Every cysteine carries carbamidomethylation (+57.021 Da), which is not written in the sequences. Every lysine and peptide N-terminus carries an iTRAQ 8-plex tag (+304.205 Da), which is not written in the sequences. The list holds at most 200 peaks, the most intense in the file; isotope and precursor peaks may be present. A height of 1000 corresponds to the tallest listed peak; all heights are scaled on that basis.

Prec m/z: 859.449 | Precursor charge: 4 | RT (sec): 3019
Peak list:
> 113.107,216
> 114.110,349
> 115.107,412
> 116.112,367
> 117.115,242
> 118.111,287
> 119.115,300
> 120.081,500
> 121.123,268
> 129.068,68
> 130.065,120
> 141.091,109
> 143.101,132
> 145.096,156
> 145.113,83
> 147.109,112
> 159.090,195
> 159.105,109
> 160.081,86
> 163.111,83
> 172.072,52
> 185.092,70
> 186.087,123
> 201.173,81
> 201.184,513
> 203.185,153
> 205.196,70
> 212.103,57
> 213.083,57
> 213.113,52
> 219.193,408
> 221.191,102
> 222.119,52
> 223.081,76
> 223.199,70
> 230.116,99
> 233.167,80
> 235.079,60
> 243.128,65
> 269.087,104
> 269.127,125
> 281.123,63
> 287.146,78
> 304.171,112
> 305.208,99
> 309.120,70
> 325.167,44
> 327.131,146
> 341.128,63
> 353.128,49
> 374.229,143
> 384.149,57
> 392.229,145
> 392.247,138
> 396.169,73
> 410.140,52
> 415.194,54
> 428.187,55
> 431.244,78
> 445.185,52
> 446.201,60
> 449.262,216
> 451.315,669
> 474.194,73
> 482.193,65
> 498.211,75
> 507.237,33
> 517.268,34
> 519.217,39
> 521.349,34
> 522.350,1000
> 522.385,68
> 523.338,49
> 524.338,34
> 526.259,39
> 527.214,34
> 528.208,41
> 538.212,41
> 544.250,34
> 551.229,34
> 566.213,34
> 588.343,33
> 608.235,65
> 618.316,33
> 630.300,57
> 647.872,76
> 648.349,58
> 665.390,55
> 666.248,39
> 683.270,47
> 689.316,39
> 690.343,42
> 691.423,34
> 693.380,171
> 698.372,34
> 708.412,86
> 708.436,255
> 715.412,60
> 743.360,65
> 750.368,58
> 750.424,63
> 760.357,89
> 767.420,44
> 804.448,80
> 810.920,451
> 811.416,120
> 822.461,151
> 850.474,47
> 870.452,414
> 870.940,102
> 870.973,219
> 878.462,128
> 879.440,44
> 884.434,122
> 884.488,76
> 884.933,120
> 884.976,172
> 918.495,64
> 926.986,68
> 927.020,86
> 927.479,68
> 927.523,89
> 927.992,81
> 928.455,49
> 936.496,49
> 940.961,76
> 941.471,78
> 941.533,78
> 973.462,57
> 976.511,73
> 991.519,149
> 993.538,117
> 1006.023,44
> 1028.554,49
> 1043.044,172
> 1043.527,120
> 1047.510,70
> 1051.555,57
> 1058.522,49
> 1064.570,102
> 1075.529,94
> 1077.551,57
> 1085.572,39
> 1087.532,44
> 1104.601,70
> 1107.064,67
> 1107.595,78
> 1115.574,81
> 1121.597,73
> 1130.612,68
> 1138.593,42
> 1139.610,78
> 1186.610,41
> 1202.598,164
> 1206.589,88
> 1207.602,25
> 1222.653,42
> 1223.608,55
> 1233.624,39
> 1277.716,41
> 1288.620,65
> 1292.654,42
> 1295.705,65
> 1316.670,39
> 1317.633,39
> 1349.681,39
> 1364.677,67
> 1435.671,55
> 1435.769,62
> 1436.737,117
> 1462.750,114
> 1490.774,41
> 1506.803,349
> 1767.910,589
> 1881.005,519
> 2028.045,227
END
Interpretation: SGPFGQLFRPDNFIFGQTGAGNNWAK
Confidence: almost certain, 99%
Mods: only the fixed ones; Molecular formula: C144[13C]14H232N42[15N]2O42; Bonds covered: 20 of 25; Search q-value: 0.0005; Protein match: Tubulin beta-6 chain (Tubb6, Q922F4); Position in protein: 78-103; Neutral mass: 3433.767 Da; Stretches of unproven order: P3-F4, G5-Q6, L7-F8, P10-D11, G21-N22
Explained peaks:
| m/z | ion |
|---|---|
| 113.107 | tag reporter |
| 114.110 | tag reporter |
| 115.107 | tag reporter |
| 116.112 | tag reporter |
| 117.115 | tag reporter |
| 118.111 | tag reporter |
| 119.115 | tag reporter |
| 121.123 | tag reporter |
| 159.090 | imm W |
| 172.072 | int(GN) |
| 185.092 | int(PD-CO) |
| 186.087 | int(GQ) |
| 213.083 | int(PD) |
| 392.247 | b1 |
| 431.244 | b2-H2O |
| 449.262 | b2 |
| 451.315 | y1 |
| 474.194 | int(PDNF) |
| 522.350 | y2 |
| 647.872 | b9^2 |
| 665.390 | a4 |
| 693.380 | b4 |
| 708.436 | y3 |
| 810.920 | b12^2 |
| 811.416 | b12^2 13C |
| 822.461 | y4 |
| 878.462 | b6 |
| 976.511 | y6-NH3 |
| 993.538 | y6 |
| 1006.023 | b15-NH3^2 |
| 1043.044 | b16^2 |
| 1064.570 | y7 |
| 1107.064 | b17^2 |
| 1121.597 | y8 |
| 1138.593 | b8 |
| 1222.653 | y9 |
| 1436.737 | y23-NH3^2 |
| 1506.803 | b11 |
| 1767.910 | b13 |
| 1881.005 | b14 |
| 2028.045 | b15 |

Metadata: Species sampled: Mus musculus. Experimental condition: material: cultured fibroblast cells; time: 24 h treatment; medium: DMEM with 10% fetal bovine serum; mixed in run: normal NIH-3T3 and Ras-transformed NIH-3T3 cells treated with vehicle (DMSO), geldanamycin, PU-H71 or pochoxime A. Enzymatic digestion was performed using trypsin. Spectrometer: TripleTOF 5600.